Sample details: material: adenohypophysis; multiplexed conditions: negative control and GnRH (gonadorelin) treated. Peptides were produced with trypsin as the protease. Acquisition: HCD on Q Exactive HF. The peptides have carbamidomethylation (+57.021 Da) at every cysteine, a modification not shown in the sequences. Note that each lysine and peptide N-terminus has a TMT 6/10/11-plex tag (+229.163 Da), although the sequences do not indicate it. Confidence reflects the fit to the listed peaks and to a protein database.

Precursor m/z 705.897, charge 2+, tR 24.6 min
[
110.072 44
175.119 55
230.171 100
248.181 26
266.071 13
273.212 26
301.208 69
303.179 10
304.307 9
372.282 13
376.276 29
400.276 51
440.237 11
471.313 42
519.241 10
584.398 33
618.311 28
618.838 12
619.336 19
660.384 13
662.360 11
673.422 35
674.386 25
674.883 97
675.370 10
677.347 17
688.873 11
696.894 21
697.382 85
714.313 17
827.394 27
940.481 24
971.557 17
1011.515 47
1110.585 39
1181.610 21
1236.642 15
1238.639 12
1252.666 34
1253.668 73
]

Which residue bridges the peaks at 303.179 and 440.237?
With a residue mass of 137.059, histidine (H) matches the gap of 137.058.

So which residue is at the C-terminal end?
Arginine, symbol R.

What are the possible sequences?
AVAILCNHQR
Posterior probability: 0.99
Close rivals: none

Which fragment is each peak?
mz,ion
110.07,imm. H
175.12,y1
230.17,intact tag
273.21,a1
301.21,b1
303.18,y2
372.28,a2
400.28,b2
440.24,y3
471.31,b3
584.40,b4
618.84,b9^2
696.89,precursor-18^2
697.38,precursor-17^2
714.31,y5
827.39,y6
940.48,y7
971.56,b7
1011.52,y8
1110.59,y9

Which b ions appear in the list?
b1, b2, b3, b4, b7 and b9.

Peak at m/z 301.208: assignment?
The signal at m/z 301.208 is annotated b1: the first residue (A), charge 1+.

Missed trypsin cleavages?
Zero.